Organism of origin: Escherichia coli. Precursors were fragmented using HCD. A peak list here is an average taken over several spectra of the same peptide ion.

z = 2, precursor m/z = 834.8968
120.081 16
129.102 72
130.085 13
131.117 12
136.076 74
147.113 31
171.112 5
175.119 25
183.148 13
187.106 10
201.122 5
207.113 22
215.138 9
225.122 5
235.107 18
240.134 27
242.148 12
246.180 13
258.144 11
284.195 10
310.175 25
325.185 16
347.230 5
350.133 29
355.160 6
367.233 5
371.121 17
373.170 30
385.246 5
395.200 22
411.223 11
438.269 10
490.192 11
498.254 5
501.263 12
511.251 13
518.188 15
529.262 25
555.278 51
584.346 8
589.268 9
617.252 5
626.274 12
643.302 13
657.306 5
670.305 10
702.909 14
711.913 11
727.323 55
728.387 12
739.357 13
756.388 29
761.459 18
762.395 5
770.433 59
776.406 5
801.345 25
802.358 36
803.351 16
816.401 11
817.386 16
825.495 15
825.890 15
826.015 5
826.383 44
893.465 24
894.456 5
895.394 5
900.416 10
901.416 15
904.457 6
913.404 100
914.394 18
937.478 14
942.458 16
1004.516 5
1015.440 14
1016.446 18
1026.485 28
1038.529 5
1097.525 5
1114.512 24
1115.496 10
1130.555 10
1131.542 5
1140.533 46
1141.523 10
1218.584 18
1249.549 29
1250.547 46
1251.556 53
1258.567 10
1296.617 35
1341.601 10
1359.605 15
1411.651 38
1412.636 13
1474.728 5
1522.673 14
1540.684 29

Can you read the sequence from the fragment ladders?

With m/z 834.8968 and charge 2+, the precursor has a neutral mass of 1667.779 Da.

The y series is read from the C-terminus and starts from water plus a proton (19.018):
y1 147.113: +128.095 = K
y2 310.175: +163.062 = Y
y3 411.223: +101.048 = T
y4 498.254: +87.031 = S
y5 555.278: +57.024 = G
y6 670.305: +115.027 = D
y7 727.323: +57.018 = G
y8 913.404: +186.081 = W
y9 1026.485: +113.081 = L/I
y10 1140.533: +114.048 = N
y(n) 1296.617: +156.084 = a gap (could be R, or G + V, in either order)
y(n) 1411.651: +115.034 = D
y(n) 1540.684: +129.033 = E
Mass difference, last y ion to MH+: 128.10 = K

b series, read from the N-terminus, beginning at a proton (1.007):
b2 258.144: +257.137 = a gap (could be E + K, or R + T, in either order)
b3 373.170: +115.026 = D
b(n) 529.262: +156.092 = a gap (could be R, or G + V, in either order)
b(n) 643.302: +114.040 = N
b(n) 756.388: +113.086 = L/I
b(n) 942.458: +186.070 = W
b(n) 1114.512: +172.054 = a gap (could be D + G, in either order)
b(n) 1258.567: +144.055 = a gap (could be G + S, in either order)
b(n) 1359.605: +101.038 = T
b(n) 1522.673: +163.068 = Y
Subtracting water and the last b ion from MH+: 128.10 = K

Combined: KED[156.092]NLWGDGSTYK. These steps give only the mass of each gap. I and L are not distinguished.

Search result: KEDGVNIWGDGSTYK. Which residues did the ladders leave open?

GV weighs 156.090, for the gap of 156.092.
Its calculated mass is 1667.779 Da, and the precursor gives 1667.779.

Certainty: 99%
Ions assigned: 147.113 y1; 310.175 y2; 411.223 y3; 498.254 y4; 555.278 y5; 670.305 y6; 727.323 y7; 913.404 y8; 1026.485 y9; 1140.533 y10; 1296.617 y12; 1411.651 y13; 1540.684 y14; 258.144 b2; 373.170 b3; 529.262 b5; 643.302 b6; 756.388 b7; 942.458 b8; 1114.512 b10; 1258.567 b12; 1359.605 b13; 1522.673 b14; 129.102 y1-18; 130.085 y1-17; 895.394 y8-18; 240.134 b2-18; 355.160 b3-18; 511.251 b5-18; 626.274 b6-17; 739.357 b7-17; 1341.601 b13-18; 501.263 a5; 728.387 a7; 825.890 precursor-18(2+); 826.383 precursor-17(2+); 136.076 imm Y; 914.394 y8 13C; 1115.496 b10 13C; 1141.523 y10 13C; 1412.636 y13 13C